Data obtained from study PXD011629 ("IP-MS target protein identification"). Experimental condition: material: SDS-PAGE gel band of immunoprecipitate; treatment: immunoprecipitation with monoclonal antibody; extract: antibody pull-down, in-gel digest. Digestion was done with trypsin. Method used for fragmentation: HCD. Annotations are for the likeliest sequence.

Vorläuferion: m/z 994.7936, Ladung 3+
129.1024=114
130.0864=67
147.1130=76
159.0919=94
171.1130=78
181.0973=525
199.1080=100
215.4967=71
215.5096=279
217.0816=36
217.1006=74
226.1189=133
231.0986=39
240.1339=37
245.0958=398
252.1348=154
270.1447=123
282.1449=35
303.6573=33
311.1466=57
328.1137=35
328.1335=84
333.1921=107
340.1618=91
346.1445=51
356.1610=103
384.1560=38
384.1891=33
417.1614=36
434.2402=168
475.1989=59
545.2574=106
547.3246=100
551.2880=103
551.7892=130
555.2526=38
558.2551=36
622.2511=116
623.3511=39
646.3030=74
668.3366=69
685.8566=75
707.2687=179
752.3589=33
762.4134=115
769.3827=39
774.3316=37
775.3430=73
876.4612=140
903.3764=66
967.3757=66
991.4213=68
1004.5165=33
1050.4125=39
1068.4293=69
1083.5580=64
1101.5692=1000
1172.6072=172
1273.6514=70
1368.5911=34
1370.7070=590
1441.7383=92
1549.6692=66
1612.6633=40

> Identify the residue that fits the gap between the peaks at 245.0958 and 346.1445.
The match is threonine (T): gap 101.0487, residue mass 101.0477.

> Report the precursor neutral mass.
With 1.00728 as the proton mass, (m/z − 1.00728) × 3 = 2981.359 Da.

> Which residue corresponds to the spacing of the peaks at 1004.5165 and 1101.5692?
The gap is 97.0527, which matches proline (P), residue mass 97.0528.

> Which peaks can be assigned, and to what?
147.11 (y1), 333.19 (y2), 434.24 (y3), 547.32 (y4), 762.41 (y6), 876.46 (y7), 1004.52 (y8), 1101.57 (y9), 551.29 (y9++), 1172.61 (y10), 1273.65 (y11), 1370.71 (y12), 685.86 (y12++), 1441.74 (y13), 245.10 (b2), 346.14 (b3), 622.25 (b5), 967.38 (b8), 1068.43 (b9), 1612.66 (b14), 129.10 (y1-H2O), 130.09 (y1-NH3), 1083.56 (y9-H2O), 181.10 (b2-CH4SO), 282.14 (b3-CH4SO), 328.13 (b3-H2O), 475.20 (b4-H2O), 558.26 (b5-CH4SO), 774.33 (b7-CH4SO), 903.38 (b8-CH4SO), 1050.41 (b9-H2O), 217.10 (a2), 171.11 (internal PT-CO), 199.11 (internal PT), 217.08 (internal ES), 226.12 (internal PQ), 231.10 (internal ET), 252.13 (internal APT-H2O), 270.14 (internal APT), 340.16 (internal PQN), 417.16 (internal DTEA), 555.25 (internal PQNSQ), 668.34 (internal PQNSQL), 159.09 (imm. W), 551.79 (y9++ iso1)

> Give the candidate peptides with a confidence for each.
M(ox)PTFESEETKDTEAPTAPQNSQLTWK [firm, 99%]

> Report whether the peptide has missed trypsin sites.
The enzyme failed to cut after K10, giving a count of 1.